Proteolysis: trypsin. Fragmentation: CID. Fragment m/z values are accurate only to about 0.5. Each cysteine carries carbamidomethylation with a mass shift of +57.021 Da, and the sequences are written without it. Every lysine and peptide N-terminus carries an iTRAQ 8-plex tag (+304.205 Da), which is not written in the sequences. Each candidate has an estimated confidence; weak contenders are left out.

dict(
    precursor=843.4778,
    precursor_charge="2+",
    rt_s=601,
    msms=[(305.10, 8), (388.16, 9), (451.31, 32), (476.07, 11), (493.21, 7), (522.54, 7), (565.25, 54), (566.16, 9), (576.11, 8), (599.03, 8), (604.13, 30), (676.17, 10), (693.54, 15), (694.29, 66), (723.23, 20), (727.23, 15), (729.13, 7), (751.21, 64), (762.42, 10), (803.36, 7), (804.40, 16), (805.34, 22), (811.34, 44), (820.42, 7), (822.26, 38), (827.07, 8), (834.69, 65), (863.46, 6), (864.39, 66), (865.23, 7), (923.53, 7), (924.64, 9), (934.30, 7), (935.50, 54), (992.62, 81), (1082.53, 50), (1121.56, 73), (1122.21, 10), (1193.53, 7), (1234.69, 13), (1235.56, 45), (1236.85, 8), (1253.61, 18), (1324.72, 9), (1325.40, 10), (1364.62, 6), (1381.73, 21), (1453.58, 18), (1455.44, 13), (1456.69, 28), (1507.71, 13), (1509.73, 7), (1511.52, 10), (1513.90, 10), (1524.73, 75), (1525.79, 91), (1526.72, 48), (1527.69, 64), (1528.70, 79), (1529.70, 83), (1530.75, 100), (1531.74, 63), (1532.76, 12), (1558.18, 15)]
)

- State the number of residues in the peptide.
  9 residues.

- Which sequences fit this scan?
  GNQFLQENK
Est. probability: 0.99
Alternatives: none

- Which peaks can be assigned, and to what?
  b7	1121.56
b5	864.39
y3	694.29
p-H2O²⁺	834.69
b4	751.21
y2	565.25
y5	935.50
y6	1082.53
b8	1235.56
y4	822.26
y1	451.31
b3	604.13
y4-NH3	805.34
y4-H2O	804.40
b2	476.07
y8	1324.72
y2 isotope	566.16
y7-NH3	1193.53
b5 isotope	865.23

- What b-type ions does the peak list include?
  b2, b3, b4, b5, b7 and b8.

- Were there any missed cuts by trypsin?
  No, none.